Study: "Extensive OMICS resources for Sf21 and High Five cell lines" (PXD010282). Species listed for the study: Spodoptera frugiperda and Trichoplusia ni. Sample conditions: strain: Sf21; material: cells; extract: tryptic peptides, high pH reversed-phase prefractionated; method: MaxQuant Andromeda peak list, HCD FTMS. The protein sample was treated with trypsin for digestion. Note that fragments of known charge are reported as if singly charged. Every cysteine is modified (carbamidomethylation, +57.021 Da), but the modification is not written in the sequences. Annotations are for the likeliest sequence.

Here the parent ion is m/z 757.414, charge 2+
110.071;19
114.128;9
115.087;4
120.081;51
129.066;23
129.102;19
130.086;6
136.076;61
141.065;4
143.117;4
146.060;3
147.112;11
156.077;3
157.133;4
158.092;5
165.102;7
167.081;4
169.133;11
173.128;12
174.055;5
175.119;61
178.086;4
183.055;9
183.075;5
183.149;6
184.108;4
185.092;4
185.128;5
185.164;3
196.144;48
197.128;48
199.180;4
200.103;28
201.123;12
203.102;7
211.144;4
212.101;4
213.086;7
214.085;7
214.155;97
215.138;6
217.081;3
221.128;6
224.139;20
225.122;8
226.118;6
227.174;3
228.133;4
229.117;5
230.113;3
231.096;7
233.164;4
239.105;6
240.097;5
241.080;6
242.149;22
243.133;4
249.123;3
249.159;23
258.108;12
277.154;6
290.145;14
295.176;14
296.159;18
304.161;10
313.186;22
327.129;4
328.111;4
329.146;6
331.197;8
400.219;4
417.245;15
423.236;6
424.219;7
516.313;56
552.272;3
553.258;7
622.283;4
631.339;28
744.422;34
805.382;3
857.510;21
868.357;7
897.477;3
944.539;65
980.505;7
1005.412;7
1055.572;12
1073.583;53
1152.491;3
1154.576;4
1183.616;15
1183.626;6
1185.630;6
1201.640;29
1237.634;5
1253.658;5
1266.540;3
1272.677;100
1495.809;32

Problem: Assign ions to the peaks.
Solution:
mz,ion
175.119,y1
304.161,y2
417.245,y3
516.313,y4
631.339,y5
744.422,y6
857.510,y7
944.539,y8
1073.583,y9
1201.640,y10
1272.677,y11
242.149,b2
313.186,b3
158.092,y1-NH3
400.219,y3-NH3
1055.572,y9-H2O
1183.626,y10-H2O
224.139,b2-H2O
225.122,b2-NH3
295.176,b3-H2O
296.159,b3-NH3
423.236,b4-H2O
424.219,b4-NH3
552.272,b5-H2O
553.258,b5-NH3
980.505,b9-H2O
214.155,a2
157.133,int(IA-CO)
173.128,int(SL-CO)
185.128,int(IA)
199.180,int(LL-CO)
200.103,int(AQ)
201.123,int(SL)
215.138,int(LE-CO)
217.081,int(ES)
227.174,int(LL)
229.117,int(LD)
230.113,int(QE-CO)
240.097,int(QE-H2O)
243.133,int(LE)
258.108,int(QE)
329.146,int(AQE)

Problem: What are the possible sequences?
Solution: QIAQESLLDVLER
Assignment confidence: 99%

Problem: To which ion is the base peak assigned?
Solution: m/z 1272.677 is identified as y11, representing the last 11 residues (AQESLLDVLER), charge 1+.

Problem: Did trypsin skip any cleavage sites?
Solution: No, none.

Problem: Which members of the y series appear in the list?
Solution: y1, y2, y3, y4, y5, y6, y7, y8, y9, y10 and y11.